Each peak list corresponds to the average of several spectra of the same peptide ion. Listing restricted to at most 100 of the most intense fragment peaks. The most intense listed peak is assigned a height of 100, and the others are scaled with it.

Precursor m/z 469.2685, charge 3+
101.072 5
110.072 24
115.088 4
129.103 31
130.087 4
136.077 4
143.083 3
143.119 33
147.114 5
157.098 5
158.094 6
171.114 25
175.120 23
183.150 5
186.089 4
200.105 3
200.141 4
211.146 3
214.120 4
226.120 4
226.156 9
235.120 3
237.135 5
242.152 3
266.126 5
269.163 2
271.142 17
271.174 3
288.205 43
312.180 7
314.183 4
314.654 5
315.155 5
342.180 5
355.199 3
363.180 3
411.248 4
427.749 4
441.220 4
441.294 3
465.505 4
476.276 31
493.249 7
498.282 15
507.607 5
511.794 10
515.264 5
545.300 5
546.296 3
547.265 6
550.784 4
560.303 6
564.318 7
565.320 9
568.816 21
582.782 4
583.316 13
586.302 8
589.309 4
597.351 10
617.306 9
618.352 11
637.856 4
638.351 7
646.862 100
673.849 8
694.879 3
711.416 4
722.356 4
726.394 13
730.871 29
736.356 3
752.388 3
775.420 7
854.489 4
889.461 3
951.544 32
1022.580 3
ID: IGVNAPKEVSVHR
Probability correct: 0.99
Molecular formula: C61H104N20O18
Source protein: Carbon storage regulator (csrA, P69913)
Protein positions: 32-44
Species: Escherichia coli
Order taken from the database: none
Ions assigned: 175.120 -> y1; 312.180 -> y2; 411.248 -> y3; 498.282 -> y4; 597.351 -> y5; 726.394 -> y6; 854.489 -> y7; 427.749 -> y7 2+; 951.544 -> y8; 476.276 -> y8 2+; 1022.580 -> y9; 511.794 -> y9 2+; 568.816 -> y10 2+; 618.352 -> y11 2+; 646.862 -> y12 2+; 171.114 -> b2; 158.094 -> y1-NH3; 560.303 -> y10-NH3 2+; 637.856 -> y12-H2O 2+; 638.351 -> y12-NH3 2+; 143.119 -> a2; 129.103 -> internal GV-CO; 157.098 -> internal GV; 186.089 -> internal NA; 214.120 -> internal VN; 226.156 -> internal PK; 237.135 -> internal VH; 271.142 -> internal GVN; 342.180 -> internal GVNA; 355.199 -> internal PKE; 110.072 -> immonium H

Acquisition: This one is from Escherichia coli. Tandem mass spectra were obtained by HCD.